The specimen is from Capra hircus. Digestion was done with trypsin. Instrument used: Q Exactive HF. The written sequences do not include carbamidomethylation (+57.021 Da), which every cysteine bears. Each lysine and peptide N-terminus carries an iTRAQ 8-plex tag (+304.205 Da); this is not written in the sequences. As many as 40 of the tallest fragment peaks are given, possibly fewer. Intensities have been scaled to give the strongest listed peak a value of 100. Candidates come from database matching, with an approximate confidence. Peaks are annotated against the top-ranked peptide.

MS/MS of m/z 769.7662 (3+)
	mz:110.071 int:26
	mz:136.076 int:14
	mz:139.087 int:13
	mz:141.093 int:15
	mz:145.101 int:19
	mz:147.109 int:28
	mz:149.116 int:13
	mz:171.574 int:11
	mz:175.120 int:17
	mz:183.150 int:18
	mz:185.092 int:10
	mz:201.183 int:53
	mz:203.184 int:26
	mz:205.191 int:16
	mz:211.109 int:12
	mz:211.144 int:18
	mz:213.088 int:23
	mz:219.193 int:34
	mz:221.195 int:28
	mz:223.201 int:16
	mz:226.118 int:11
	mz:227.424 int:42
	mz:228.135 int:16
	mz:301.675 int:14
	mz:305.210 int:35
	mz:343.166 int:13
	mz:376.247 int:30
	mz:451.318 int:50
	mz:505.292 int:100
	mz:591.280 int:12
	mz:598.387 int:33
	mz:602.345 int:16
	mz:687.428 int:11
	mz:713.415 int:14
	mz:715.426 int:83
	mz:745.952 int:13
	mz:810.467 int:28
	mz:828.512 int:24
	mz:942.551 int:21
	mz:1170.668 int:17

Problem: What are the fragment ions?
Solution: 451.318: y1 +K; 598.387: y2 +F; 713.415: y3 +D; 810.467: y4 +P; 376.247: b1 +A; 505.292: b2 +E; 602.345: b3 +P; 715.426: b4 +L; 828.512: b5 +I; 942.551: b6 +N; 1170.668: b8 +LD; 183.150: int(PL-28); 185.092: int(PD-28); 211.144: int(PL); 213.088: int(PD); 228.135: int(IN); 305.210: tag ion

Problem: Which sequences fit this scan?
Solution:
1. AEPLINLDVNNPDFK (prob. 99%)

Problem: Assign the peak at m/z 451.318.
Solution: The identity of the m/z 451.318 peak is y1: the last residue (K), charge 1+.